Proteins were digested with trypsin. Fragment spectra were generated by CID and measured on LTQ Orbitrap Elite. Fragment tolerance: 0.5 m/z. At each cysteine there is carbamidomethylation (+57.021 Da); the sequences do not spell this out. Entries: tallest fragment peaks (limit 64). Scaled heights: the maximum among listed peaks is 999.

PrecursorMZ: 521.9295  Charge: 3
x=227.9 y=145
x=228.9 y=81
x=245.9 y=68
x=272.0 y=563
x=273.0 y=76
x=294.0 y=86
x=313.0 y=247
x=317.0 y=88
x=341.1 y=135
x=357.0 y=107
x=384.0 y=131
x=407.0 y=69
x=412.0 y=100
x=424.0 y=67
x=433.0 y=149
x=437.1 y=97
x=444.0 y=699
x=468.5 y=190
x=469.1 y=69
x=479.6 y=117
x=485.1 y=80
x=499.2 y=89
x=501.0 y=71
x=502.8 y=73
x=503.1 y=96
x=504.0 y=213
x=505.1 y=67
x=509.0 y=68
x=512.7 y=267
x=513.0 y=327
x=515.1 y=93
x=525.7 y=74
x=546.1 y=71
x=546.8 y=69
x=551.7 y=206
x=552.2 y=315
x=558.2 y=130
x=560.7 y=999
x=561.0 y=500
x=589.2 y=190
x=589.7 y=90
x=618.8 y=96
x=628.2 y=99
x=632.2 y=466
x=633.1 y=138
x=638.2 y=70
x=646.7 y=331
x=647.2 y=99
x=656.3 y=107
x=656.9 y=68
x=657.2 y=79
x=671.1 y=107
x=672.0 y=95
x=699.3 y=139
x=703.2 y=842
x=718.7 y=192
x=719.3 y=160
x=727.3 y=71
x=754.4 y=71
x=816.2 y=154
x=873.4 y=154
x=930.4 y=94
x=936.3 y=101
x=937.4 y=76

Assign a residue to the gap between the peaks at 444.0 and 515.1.
Observed 71.1, residue mass 71.0, matched to alanine (A).

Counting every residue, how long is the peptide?
It has 15 residues.

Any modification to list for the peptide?
No.

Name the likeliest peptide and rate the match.
- KSDYANSVALAGDPR: 99%

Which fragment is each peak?
272.0 is y2 | 313.0 is b3-H2O | 384.0 is b7 2+ | 433.0 is b8 2+ | 444.0 is y4 | 468.5 is b9 2+ | 515.1 is y5 | 551.7 is b11-H2O 2+ | 560.7 is b11 2+ | 589.2 is b12 2+ | 628.2 is y6 | 646.7 is b13 2+ | 699.3 is y7 | 718.7 is y14 2+ | 936.3 is b9 | 937.4 is b9 M+1

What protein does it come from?
Iron ABC transporter substrate-binding protein (A4A59_05455, A0A154I7W5, Rhizobium leguminosarum), residues 166 to 180; number of other genes with the same peptide: 14.